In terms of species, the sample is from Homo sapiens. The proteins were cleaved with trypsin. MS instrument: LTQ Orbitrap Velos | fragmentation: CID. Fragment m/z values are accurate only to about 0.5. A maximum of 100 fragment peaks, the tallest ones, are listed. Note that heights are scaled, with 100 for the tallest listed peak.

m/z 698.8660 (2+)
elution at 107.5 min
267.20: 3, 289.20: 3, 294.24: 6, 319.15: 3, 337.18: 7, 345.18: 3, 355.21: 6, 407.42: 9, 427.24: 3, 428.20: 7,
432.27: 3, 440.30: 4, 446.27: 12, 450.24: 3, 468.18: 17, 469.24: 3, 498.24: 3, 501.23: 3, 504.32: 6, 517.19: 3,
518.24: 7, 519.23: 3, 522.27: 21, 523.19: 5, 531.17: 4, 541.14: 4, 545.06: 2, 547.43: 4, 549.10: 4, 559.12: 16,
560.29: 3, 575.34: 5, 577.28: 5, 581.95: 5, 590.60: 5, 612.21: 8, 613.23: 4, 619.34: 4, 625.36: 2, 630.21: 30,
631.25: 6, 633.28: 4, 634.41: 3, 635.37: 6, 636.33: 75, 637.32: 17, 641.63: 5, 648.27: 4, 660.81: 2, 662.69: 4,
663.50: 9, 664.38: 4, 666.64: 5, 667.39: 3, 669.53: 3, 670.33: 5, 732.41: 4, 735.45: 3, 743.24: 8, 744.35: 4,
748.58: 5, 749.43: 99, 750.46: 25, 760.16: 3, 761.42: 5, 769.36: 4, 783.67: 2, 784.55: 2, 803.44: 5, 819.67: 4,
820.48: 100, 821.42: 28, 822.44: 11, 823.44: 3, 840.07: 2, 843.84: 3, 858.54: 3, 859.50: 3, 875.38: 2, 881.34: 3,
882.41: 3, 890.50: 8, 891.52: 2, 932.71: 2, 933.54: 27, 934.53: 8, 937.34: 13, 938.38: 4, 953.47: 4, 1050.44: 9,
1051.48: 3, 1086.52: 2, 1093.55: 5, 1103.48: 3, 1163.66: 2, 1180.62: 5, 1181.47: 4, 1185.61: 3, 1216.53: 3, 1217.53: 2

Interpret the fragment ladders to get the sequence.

The precursor's neutral mass is 1395.717 Da, given m/z 698.8660 and charge 2+.

The y ladder begins at 19.018 (water plus a proton) and is read from the C-terminus:
y2 294.24: +275.22 = a gap that may be C(+57.02) + D, or F + K/Q, or K/Q + M(+15.99) (this step gives no order)
y3 407.42: +113.18 = L/I
y4 522.27: +114.85 = D
y5 636.33: +114.06 = N
y6 749.43: +113.10 = L/I
y7 820.48: +71.05 = A
y8 933.54: +113.06 = L/I
y9 1093.55: +160.01 = C(+57.02)
y10 1180.62: +87.07 = S
What is left from the last y ion to MH+: 216.10 = a gap that may be D + T, or E + S (this step gives no order)

b series read N-terminus first; origin at a proton (1.007):
b 577.28: +576.27 = an unassigned stretch
b 648.27: +70.99 = A
b 875.38: +227.11 = a gap that may be A + R, or K/Q + V, or L/I + N (this step gives no order)
b 1103.48: +228.10 = a gap that may be D + L/I, or E + V, or M + P, or N + N (this step gives no order)
b 1216.53: +113.05 = L/I
(MH+ - H2O) less the final b ion: 162.18 = an unassigned stretch

The steps fix (216.10 Da)SC[+57.0215]LALNDLL(162.18 Da), where a mass stands for residues that they leave open. Each L may be isoleucine.

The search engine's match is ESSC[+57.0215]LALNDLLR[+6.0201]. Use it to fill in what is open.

- ES: calculated 216.075, observed 216.10
- R[+6.0201]: calculated 162.121, observed 162.18
Calculated mass 1395.712 Da; observed 1395.717 Da.

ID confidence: very strong, 99%
Peaks accounted for:
- y2, 294.24
- y3, 407.42
- y4-H2O, 504.32
- y4, 522.27
- y4 M+1, 523.19
- b5-H2O, 559.12
- b5-H2O M+1, 560.29
- b5, 577.28
- y5-NH3, 619.34
- b6-H2O, 630.21
- b6-H2O M+1, 631.25
- y5, 636.33
- y5 M+1, 637.32
- b6, 648.27
- y6-NH3, 732.41
- b7-H2O, 743.24
- b7-H2O M+1, 744.35
- y6, 749.43
- y6 M+1, 750.46
- y7-NH3, 803.44
- y7, 820.48
- y7 M+1, 821.42
- b8, 875.38
- y8, 933.54
- y8 M+1, 934.53
- b10-NH3, 1086.52
- y9, 1093.55
- b10, 1103.48
- y10, 1180.62
- y10 M+1, 1181.47
- b11, 1216.53
- b11 M+1, 1217.53